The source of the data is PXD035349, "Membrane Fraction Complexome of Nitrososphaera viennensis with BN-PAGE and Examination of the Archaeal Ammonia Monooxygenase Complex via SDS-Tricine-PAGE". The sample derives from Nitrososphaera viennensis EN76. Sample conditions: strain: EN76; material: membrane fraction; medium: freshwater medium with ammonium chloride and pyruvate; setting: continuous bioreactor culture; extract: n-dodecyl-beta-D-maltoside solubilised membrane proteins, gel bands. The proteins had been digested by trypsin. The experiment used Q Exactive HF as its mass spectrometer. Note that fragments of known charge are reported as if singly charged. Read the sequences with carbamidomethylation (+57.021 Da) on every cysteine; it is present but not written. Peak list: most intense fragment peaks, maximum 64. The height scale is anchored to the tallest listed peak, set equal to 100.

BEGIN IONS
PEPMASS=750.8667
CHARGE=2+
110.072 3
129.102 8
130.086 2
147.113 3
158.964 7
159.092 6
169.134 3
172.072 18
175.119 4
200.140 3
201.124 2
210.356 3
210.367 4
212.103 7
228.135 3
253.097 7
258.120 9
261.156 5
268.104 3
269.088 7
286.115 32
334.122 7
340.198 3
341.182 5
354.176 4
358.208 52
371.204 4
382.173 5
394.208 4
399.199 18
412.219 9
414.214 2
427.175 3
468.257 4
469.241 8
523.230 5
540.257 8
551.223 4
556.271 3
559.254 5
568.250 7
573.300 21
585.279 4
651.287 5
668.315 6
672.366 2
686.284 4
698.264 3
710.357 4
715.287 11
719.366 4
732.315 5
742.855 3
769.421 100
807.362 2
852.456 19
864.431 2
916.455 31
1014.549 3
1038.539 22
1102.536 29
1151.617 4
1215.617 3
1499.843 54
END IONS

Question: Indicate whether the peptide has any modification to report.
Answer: Yes, report oxidation on M6.

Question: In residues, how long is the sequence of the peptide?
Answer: Residues: 13.

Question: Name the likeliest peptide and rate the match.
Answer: NGNLWM(ox)PVSQPNK (0.99)

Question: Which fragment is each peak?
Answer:
129.102: y1-18
130.086: y1-17
147.113: y1
159.092: imm. W
172.072: b2
200.140: internal NL-28
212.103: internal PN
228.135: internal NL
258.120: a3
261.156: y2
268.104: b3-18
269.088: b3-17
286.115: b3
334.122: internal WM(ox)
340.198: y3-18
341.182: y3-17
358.208: y3
371.204: a4
382.173: b4-17
399.199: b4
412.219: internal PVSQ
414.214: internal NLW
468.257: y4-18
469.241: y4-17
556.271: y5-17
568.250: b5-17
573.300: y5
585.279: b5
668.315: b6-64
672.366: y6
715.287: b6-17
732.315: b6
769.421: y7
852.456: y8-64
864.431: b8-64
916.455: y8
1038.539: y9-64
1102.536: y9
1151.617: y10-64
1215.617: y10

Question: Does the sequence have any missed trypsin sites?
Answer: No missed cleavages.

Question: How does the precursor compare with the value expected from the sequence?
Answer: The calculated value is m/z 750.8668, and the resulting error is -0.2 ppm.